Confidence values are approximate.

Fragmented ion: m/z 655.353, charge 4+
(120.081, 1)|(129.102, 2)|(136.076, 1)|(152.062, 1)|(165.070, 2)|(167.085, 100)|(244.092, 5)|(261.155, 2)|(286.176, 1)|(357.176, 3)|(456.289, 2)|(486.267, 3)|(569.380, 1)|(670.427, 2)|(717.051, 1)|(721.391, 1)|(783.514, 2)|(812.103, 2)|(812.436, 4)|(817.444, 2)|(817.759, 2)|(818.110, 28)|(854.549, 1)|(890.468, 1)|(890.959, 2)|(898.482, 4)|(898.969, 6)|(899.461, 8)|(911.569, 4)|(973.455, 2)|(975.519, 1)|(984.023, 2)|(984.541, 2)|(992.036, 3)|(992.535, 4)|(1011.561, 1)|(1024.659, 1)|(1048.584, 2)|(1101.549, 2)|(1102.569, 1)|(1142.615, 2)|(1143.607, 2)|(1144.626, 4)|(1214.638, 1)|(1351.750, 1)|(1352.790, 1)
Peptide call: MATLKDQLIYNLLKEEQTPQNK [fairly high, 90%]
Calculated mass: 2617.3785 Da; Backbone bonds with an ion: 6 of 21; From protein: L-lactate dehydrogenase A chain (LDHA, P00338); Observed mass: 2617.383 Da; Order not fixed by the main ion series: M1-Y10, N11-L12, E15-T18, P19-Q20, N21-K22
Assigned peaks: 486.267 y4, 129.102 y1-H2O, 1101.549 y9, 973.455 y8, 261.155 y2, 1214.638 y10, 721.391 y12^2, 136.076 imm. Y

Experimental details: Taxonomy: Homo sapiens. The proteins were cleaved with trypsin. Spectra were recorded on Orbitrap Fusion Lumos using HCD fragmentation.